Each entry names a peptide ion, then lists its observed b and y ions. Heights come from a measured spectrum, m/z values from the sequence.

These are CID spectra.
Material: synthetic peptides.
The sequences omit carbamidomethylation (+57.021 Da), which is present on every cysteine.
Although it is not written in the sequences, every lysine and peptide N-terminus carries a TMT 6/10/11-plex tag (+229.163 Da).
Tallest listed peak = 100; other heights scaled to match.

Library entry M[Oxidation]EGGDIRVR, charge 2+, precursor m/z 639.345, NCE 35
<peaks>
274.1874 (2.0) (y2)
377.2056 (4.0) (b1)
430.2885 (2.0) (y3)
451.2462 (11.0) (y8^2)
502.7552 (2.0) (b7^2)
506.2482 (14.0) (b2)
543.3726 (100.0) (y4)
552.2895 (5.0) (b8^2)
563.2697 (3.0) (b3)
620.2911 (4.0) (b4)
658.3995 (1.0) (y5)
715.4210 (2.0) (y6)
735.3181 (74.0) (b5)
772.4424 (17.0) (y7)
848.4022 (1.0) (b6)
901.4850 (7.0) (y8)
1004.5032 (2.0) (b7)
1103.5717 (5.0) (b8)
</peaks>

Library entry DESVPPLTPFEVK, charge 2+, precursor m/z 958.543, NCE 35
<peaks>
345.1971 (6.0) (b1)
376.2757 (4.0) (y1)
474.2397 (12.0) (b2)
475.3441 (7.0) (y2)
561.2718 (34.0) (b3)
604.3867 (2.0) (y3)
628.8762 (14.0) (y9^2)
660.3402 (59.0) (b4)
751.4551 (1.0) (y4)
757.3929 (4.0) (b5)
848.5079 (26.0) (y5)
967.5298 (2.0) (b7)
1062.6396 (4.0) (y7)
1068.5775 (6.0) (b8)
1159.6924 (8.0) (y8)
1256.7452 (100.0) (y9)
1355.8136 (3.0) (y10)
1441.7412 (2.0) (b11)
1442.8456 (4.0) (y11)
1540.8097 (2.0) (b12)
1571.8882 (1.0) (y12)
</peaks>

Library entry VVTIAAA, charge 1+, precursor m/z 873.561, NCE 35
<peaks>
329.2386 (11.0) (b1)
428.3070 (18.0) (b2)
529.3547 (38.0) (b3)
642.4388 (51.0) (b4)
713.4759 (100.0) (b5)
784.5130 (78.0) (b6)
</peaks>

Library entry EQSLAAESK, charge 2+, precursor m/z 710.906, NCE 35
<peaks>
359.2128 (31.6) (b1)
376.2757 (47.4) (y1)
463.3078 (100.0) (y2)
487.2714 (26.3) (b2)
574.3034 (31.6) (b3)
592.3503 (31.6) (y3)
663.3875 (63.1) (y4)
687.3875 (73.7) (b4)
734.4246 (100.0) (y5)
758.4246 (68.4) (b5)
829.4617 (52.6) (b6)
847.5087 (21.1) (y6)
934.5406 (47.4) (y7)
958.5043 (84.2) (b7)
1045.5364 (63.1) (b8)
1062.5992 (36.8) (y8)
</peaks>

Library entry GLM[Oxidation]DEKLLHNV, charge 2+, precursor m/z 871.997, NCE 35
<peaks>
369.1881 (11.1) (y3)
631.3649 (11.1) (b7^2)
662.3381 (44.4) (b4)
687.9070 (33.3) (b8^2)
756.4365 (77.8) (b9^2)
813.4579 (100.0) (b10^2)
952.6141 (11.1) (y6)
1081.6567 (55.6) (y7)
1374.8066 (22.2) (b8)
</peaks>

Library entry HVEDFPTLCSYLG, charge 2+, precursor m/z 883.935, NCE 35
<peaks>
466.2975 (1.8) (b2)
477.7478 (1.8) (b6^2)
528.2716 (5.5) (b7^2)
584.8137 (12.7) (b8^2)
595.3401 (3.6) (b3)
599.2494 (7.3) (y5)
664.8290 (49.1) (b9^2)
708.3450 (32.7) (b10^2)
710.3671 (12.7) (b4)
712.3334 (3.6) (y6)
789.8766 (63.6) (b11^2)
813.3811 (3.6) (y7)
846.4186 (100.0) (b12^2)
857.4355 (45.5) (b5)
910.4339 (16.4) (y8)
954.4882 (7.3) (b6)
1055.5359 (9.1) (b7)
1057.5023 (7.3) (y9)
1168.6200 (25.5) (b8)
1328.6506 (7.3) (b9)
1415.6826 (1.8) (b10)
</peaks>

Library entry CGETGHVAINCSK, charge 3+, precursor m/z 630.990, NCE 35
<peaks>
369.1943 (1.0) (y4^2)
376.2757 (5.0) (y1)
436.2001 (3.0) (b6^2)
463.3078 (15.0) (y2)
485.7343 (58.0) (b7^2)
510.7891 (4.0) (y7^2)
521.2529 (100.0) (b8^2)
576.2649 (5.0) (b3)
577.7949 (28.0) (b9^2)
579.3185 (3.0) (y8^2)
607.8293 (1.0) (y9^2)
623.3384 (12.0) (y3)
634.8164 (2.0) (b10^2)
658.3531 (3.0) (y10^2)
677.3126 (2.0) (b4)
714.8317 (8.0) (b11^2)
734.3340 (12.0) (b5)
737.3813 (44.0) (y4)
751.3851 (1.0) (y12^2)
758.3477 (2.0) (b12^2)
850.4654 (20.0) (y5)
871.3929 (8.0) (b6)
921.5025 (24.0) (y6)
970.4614 (2.0) (b7)
1020.5709 (3.0) (y7)
1041.4985 (1.0) (b8)
</peaks>

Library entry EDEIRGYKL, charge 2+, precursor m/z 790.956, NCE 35
<peaks>
359.2128 (13.0) (b1)
433.2765 (5.0) (y5^2)
474.2397 (68.0) (b2)
489.3598 (41.0) (y2)
546.7798 (5.0) (b7^2)
554.3398 (100.0) (y7^2)
603.2823 (45.0) (b3)
611.8533 (89.0) (y8^2)
652.4232 (8.0) (y3)
709.4446 (47.0) (y4)
716.3664 (23.0) (b4)
725.4088 (78.0) (b8^2)
865.5457 (8.0) (y5)
872.4675 (22.0) (b5)
929.4890 (2.0) (b6)
978.6298 (42.0) (y6)
1092.5522 (9.0) (b7)
1107.6724 (40.0) (y7)
1222.6993 (12.0) (y8)
</peaks>

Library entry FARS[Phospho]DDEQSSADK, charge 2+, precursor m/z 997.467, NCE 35
<peaks>
376.2757 (100.0) (y1)
377.2386 (12.0) (b1)
448.2757 (3.0) (b2)
491.3027 (6.0) (y2)
562.3398 (16.0) (y3)
604.3768 (16.0) (b3)
649.3718 (10.0) (y4)
673.2848 (11.0) (b9^2)
716.8008 (1.0) (b10^2)
736.4039 (12.0) (y5)
752.3193 (2.0) (b11^2)
771.3752 (2.0) (b4)
809.8328 (5.0) (b12^2)
864.4624 (14.0) (y6)
886.4022 (27.0) (b5)
1001.4291 (10.0) (b6)
1108.5320 (48.0) (y8)
1130.4717 (7.0) (b7)
1223.5590 (11.0) (y9)
1258.5303 (5.0) (b8)
1345.5623 (1.0) (b9)
1390.5573 (5.0) (y10)
1503.6315 (7.0) (b11)
1617.6954 (4.0) (y12)
1618.6583 (48.0) (b12)
</peaks>

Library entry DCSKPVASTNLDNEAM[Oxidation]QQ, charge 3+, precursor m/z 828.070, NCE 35
<peaks>
275.1350 (3.2) (y2)
345.1971 (10.5) (b1)
422.1704 (6.3) (y3)
475.2625 (20.0) (b4^2)
493.2075 (5.3) (y4)
523.7889 (1.1) (b5^2)
573.3231 (24.2) (b6^2)
608.8417 (18.9) (b7^2)
622.2501 (4.2) (y5)
652.3577 (5.3) (b8^2)
702.8815 (14.7) (b9^2)
736.2930 (8.4) (y6)
759.9030 (14.7) (b10^2)
816.4450 (51.6) (b11^2)
851.3199 (8.4) (y7)
873.9585 (26.3) (b12^2)
930.9799 (23.2) (b13^2)
949.5177 (2.1) (b4)
964.4041 (7.4) (y8)
989.4911 (4.2) (y16^2)
995.5012 (60.0) (b14^2)
1031.0198 (71.6) (b15^2)
1069.5063 (7.4) (y17^2)
1078.4470 (4.2) (y9)
1104.5375 (100.0) (b16^2)
1145.6389 (2.1) (b6)
1168.5668 (55.8) (b17^2)
1179.4946 (2.1) (y10)
1266.5266 (3.2) (y11)
1337.5638 (3.2) (y12)
1533.6849 (2.1) (y14)
</peaks>

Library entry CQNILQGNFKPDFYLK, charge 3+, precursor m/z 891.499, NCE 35
<peaks>
376.2757 (28.6) (y1)
390.2009 (5.4) (b1)
489.3598 (12.5) (y2)
506.2893 (1.8) (y6^2)
518.2595 (7.1) (b2)
632.3024 (17.9) (b3)
652.4232 (10.7) (y3)
684.9182 (16.1) (y7^2)
745.3864 (23.2) (b4)
758.4524 (8.9) (y8^2)
799.4915 (75.0) (y4)
815.4739 (10.7) (y9^2)
831.4635 (100.0) (b10^2)
843.9846 (26.8) (y10^2)
879.9899 (3.6) (b11^2)
908.0139 (7.1) (y11^2)
914.5185 (3.6) (y5)
937.5034 (64.3) (b12^2)
964.5559 (12.5) (y12^2)
986.5291 (17.9) (b6)
1011.0376 (12.5) (b13^2)
1011.5712 (91.1) (y6)
1021.0980 (8.9) (y13^2)
1043.5505 (12.5) (b7)
1078.1194 (12.5) (y14^2)
1092.5692 (14.3) (b14^2)
1142.1487 (8.9) (y15^2)
1149.1113 (10.7) (b15^2)
1157.5935 (16.1) (b8)
1304.6619 (14.3) (b9)
1368.8291 (5.4) (y7)
1661.9198 (3.6) (b10)
1686.9619 (3.6) (y10)
</peaks>

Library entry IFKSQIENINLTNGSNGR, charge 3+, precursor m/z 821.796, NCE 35
<peaks>
343.2543 (10.8) (b1)
424.2939 (8.1) (b3^2)
433.2154 (2.7) (y4)
467.8099 (8.1) (b4^2)
490.2368 (8.1) (y5)
523.2729 (5.4) (y10^2)
531.8392 (27.0) (b5^2)
588.3813 (27.0) (b6^2)
604.2798 (13.5) (y6)
644.8157 (5.4) (y12^2)
652.9026 (48.7) (b7^2)
701.3577 (13.5) (y13^2)
705.3275 (24.3) (y7)
709.9240 (100.0) (b8^2)
765.3870 (8.1) (y14^2)
766.4661 (56.7) (b9^2)
808.9030 (2.7) (y15^2)
823.4875 (13.5) (b10^2)
847.5806 (5.4) (b3)
880.0295 (27.0) (b11^2)
930.5534 (10.8) (b12^2)
932.4544 (40.6) (y9)
934.6126 (5.4) (b4)
987.5319 (13.5) (y16^2)
1016.0856 (2.7) (b14^2)
1045.5385 (13.5) (y10)
1059.6016 (2.7) (b15^2)
1061.0662 (13.5) (y17^2)
1062.6711 (5.4) (b5)
1145.1338 (16.2) (b17^2)
1159.5814 (16.2) (y11)
1175.7552 (2.7) (b6)
1288.6240 (10.8) (y12)
1304.7979 (2.7) (b7)
1401.7081 (5.4) (y13)
</peaks>

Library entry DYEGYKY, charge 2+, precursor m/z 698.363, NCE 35
<peaks>
345.1971 (43.0) (b1)
508.2605 (21.0) (b2)
526.2686 (6.0) (y6^2)
539.3391 (25.0) (y2)
607.8265 (100.0) (b6^2)
637.3031 (66.0) (b3)
702.4024 (2.0) (y3)
759.4238 (87.0) (y4)
857.3879 (23.0) (b5)
888.4664 (26.0) (y5)
1051.5298 (57.0) (y6)
</peaks>